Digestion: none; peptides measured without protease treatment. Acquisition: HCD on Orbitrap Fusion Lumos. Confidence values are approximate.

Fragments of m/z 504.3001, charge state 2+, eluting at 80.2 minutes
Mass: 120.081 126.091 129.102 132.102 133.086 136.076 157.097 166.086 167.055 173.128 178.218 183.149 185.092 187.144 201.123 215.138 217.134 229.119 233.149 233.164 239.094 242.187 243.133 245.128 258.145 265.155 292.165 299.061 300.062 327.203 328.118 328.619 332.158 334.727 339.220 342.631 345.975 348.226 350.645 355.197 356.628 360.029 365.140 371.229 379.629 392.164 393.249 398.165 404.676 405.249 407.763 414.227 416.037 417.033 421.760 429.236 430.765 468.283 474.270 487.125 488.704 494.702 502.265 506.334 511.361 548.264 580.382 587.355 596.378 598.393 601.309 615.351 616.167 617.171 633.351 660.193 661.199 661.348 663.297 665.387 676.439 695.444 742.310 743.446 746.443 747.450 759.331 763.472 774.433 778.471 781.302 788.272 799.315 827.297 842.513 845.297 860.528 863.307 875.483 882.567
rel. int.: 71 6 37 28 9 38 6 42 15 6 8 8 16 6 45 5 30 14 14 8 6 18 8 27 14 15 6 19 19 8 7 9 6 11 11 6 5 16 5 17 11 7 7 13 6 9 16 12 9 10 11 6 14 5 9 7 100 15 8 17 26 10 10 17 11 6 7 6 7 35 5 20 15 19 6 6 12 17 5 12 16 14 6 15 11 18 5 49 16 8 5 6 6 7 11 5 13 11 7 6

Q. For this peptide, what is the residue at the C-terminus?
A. F (phenylalanine).

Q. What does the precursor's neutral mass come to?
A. Computed: 1006.586 Da. Method: (m/z − 1.00728) × 2.

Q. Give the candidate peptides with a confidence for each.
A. FPSGIIKVF [very strong, 99%]

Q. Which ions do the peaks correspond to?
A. {"120.081": "immonium F", "166.086": "y1", "217.134": "a2", "245.128": "b2", "258.145": "SGI internal", "265.155": "y2", "332.158": "b3", "355.197": "PSGI internal", "371.229": "SGII internal", "393.249": "y3", "421.760": "b8++", "430.765": "y8++", "468.283": "PSGII internal", "474.270": "a5", "502.265": "b5", "506.334": "y4", "587.355": "a6", "596.378": "PSGIIK internal", "615.351": "b6", "676.439": "y6", "743.446": "b7", "746.443": "y7-NH3", "763.472": "y7", "842.513": "b8", "860.528": "y8"}

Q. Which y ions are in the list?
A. y1, y2, y3, y4, y6, y7 and y8.

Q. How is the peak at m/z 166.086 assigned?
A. m/z 166.086 corresponds to y1, i.e. the last residue (F), charge 1+.

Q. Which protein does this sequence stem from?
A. F-BAR domain only protein 2 (FCHO2, Q0JRZ9), residues 577 to 585.

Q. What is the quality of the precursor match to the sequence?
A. Theoretical m/z = 504.2999, thus error = +0.5 ppm.